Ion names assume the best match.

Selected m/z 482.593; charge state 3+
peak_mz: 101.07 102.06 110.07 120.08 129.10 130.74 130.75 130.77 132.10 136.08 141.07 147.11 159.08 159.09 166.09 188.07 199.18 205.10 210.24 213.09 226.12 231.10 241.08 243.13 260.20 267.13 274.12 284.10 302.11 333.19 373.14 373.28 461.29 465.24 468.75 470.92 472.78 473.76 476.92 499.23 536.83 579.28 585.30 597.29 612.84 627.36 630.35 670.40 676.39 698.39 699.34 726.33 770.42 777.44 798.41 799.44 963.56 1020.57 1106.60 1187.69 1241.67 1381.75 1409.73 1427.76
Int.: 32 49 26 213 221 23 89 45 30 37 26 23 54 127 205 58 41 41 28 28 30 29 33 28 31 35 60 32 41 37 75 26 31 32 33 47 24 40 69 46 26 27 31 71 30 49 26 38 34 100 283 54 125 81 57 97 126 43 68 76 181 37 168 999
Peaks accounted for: y1 +W at 205.10; y2 +K at 333.19; y3 +K at 461.29; y7(2+) at 472.78; y8(2+) +K at 536.83; y9 +D at 1187.69; b10 at 1241.67; b2-H2O at 241.08; b5-H2O at 597.29; b6-H2O at 726.33; a1 at 102.06; a2 at 231.10; Q immonium at 101.07; W immonium at 159.09
Peptide candidates:
#1 EEDKLEQIKKW	99%
Mods: none
Explained intensity: 16%
Bonds covered: 6 of 10
Taxon: Homo sapiens
Precursor neutral mass: 1444.757 Da
Order taken from the database: L5-I8

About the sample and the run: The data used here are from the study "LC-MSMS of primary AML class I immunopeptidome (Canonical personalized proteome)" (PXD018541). The sample is from Homo sapiens. Which protease was used? None; the peptides were measured undigested. Which instrument? Q Exactive HF.